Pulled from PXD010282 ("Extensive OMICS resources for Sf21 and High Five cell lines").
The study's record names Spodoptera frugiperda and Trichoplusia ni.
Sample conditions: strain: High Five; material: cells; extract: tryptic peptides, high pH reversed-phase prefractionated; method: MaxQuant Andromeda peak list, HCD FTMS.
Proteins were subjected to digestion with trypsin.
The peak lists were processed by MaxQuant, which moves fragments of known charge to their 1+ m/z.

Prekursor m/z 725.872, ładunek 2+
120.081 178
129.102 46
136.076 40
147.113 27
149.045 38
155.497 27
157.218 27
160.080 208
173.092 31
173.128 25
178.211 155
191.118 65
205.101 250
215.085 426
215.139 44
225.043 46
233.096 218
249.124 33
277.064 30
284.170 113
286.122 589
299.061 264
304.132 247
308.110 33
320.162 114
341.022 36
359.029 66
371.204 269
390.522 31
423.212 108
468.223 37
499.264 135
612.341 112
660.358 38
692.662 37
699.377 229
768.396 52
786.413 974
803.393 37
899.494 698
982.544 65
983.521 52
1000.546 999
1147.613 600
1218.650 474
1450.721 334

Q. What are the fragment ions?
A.
y1 +K 147.113
y2 +H 284.170
y3 +S 371.204
y4 +Q 499.264
y5 +L 612.341
y6 +S 699.377
y7 +S 786.413
y8 +L 899.494
y9 +T 1000.546
y10 +F 1147.613
y11 +A 1218.650
y12++ +T 660.358
b2 +MT 233.096
b3 +A 304.132
y1-H2O 129.102
y7-H2O 768.396
y9-H2O 982.544
y9-NH3 983.521
b2-H2O 215.085
b3-H2O 286.122
a2 205.101
int(TA) 173.092
int(TL) 215.139
int(FT) 249.124
int(TAF) 320.162
immonium F 120.081

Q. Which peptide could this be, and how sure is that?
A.
- MTAFTLSSLQSHK (99%)

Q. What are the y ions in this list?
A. y1, y2, y3, y4, y5, y6, y7, y8, y9, y10, y11 and y12.

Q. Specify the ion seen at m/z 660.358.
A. The peak at m/z 660.358 comes from y12++, that is, the last 12 residues (TAFTLSSLQSHK), charge 2+.